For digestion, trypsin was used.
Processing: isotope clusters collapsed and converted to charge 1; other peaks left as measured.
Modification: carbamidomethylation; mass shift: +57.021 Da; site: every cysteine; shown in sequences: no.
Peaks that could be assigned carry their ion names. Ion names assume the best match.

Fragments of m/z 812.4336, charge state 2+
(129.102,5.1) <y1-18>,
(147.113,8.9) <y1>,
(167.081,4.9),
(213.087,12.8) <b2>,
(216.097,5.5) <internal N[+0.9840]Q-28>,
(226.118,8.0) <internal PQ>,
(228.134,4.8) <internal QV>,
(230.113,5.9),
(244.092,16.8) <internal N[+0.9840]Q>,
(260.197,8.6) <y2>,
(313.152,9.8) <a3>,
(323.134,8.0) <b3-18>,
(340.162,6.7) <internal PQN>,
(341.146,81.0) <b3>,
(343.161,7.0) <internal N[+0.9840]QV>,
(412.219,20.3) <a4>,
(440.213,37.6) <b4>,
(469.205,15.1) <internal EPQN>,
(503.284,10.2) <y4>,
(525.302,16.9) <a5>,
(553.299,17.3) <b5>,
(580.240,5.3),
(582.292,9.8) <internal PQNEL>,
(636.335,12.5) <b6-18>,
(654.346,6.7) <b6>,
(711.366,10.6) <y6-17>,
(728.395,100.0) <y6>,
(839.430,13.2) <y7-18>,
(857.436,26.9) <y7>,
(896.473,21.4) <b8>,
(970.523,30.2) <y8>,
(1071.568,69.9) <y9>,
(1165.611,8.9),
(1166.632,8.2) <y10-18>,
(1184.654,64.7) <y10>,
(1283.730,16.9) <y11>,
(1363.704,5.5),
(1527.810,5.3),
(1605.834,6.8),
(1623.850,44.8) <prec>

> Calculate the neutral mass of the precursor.
It comes to 1622.853 Da, via (m/z − 1.00728) × 2.

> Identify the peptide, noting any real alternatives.
PN[+0.9840]QVLTIEPQNELK - 0.98

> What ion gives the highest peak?
The peak at m/z 728.395 is assigned to y6, which represents the last 6 residues (PQNELK), charge 1+.

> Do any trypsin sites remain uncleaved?
Zero missed sites.